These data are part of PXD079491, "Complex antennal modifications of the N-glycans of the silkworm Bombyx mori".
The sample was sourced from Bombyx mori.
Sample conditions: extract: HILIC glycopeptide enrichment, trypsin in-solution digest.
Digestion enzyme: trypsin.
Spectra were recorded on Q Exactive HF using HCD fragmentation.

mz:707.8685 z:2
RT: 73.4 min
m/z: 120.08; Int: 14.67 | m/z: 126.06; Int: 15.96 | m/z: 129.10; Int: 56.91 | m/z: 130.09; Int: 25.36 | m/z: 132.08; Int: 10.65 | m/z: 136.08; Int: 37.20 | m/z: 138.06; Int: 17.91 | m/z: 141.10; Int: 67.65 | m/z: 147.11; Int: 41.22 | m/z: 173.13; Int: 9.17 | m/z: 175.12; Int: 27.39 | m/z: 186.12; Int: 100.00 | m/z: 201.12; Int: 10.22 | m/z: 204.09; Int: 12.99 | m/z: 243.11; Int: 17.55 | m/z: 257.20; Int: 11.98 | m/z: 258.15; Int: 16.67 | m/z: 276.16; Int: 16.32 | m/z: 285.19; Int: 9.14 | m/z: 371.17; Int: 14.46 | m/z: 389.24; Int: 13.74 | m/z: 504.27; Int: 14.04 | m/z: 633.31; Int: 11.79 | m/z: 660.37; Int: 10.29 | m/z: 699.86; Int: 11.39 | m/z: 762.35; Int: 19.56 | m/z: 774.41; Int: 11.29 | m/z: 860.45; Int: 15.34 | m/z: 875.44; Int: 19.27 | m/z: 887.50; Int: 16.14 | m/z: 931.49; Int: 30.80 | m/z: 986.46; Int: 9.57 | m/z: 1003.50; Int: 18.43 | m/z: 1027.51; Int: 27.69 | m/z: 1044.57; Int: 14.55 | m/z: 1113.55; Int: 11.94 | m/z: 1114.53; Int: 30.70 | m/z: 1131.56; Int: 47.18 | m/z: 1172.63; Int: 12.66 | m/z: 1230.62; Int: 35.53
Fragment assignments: {"y(1) +R": 175.12, "y(6)": 660.37, "y(8) +AE": 860.45, "y(9) +A": 931.49, "y(10) +I": 1044.57, "y(11) +Q": 1172.63, "b(2) +[Carbamidomethyl]-GQ": 243.11, "b(3) +Q": 371.17}
Call: [Carbamidomethyl]-GQQIAAEGTVIDR
How sure: 0.65
Close rivals: something unlisted (0.35)